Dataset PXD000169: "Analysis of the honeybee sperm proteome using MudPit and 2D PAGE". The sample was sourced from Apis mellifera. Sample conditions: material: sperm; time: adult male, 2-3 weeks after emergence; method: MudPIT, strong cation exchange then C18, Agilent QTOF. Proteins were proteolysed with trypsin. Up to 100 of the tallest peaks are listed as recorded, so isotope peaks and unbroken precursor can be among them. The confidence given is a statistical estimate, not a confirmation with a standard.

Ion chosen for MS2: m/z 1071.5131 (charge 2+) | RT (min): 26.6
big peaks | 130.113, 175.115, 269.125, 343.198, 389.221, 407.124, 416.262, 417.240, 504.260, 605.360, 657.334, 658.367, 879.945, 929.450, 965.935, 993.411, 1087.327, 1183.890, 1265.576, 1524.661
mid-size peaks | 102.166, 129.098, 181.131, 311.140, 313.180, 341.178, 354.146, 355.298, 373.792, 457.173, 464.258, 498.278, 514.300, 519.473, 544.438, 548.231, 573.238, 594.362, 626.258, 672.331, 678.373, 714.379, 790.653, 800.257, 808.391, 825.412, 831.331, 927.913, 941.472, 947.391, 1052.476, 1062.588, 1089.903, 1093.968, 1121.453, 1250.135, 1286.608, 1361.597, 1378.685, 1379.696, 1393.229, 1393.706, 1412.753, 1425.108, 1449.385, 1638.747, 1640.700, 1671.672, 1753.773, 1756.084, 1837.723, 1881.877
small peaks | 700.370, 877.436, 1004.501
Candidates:
1) YPKDPYLYYDFYPLER [0.99]
PTMs: none; Monoisotopic mass: 2141.0146 Da; Intensity explained: 25%; Cleavages seen: 8 of 15; Observed mass: 2141.012 Da
Labelled peaks:
- y1, 175.12
- int(PKD), 341.18
- b3, 389.22
- y3, 417.24
- b4, 504.26
- y4, 514.30
- int(PKDPYL), 714.38
- b7, 877.44
- y14^2, 941.47
- y9, 1265.58
- y10-NH3, 1361.60
- y10, 1378.69
- y10+i, 1379.70
- y11-NH3, 1524.66
- y12, 1638.75
- y13, 1753.77
- y14, 1881.88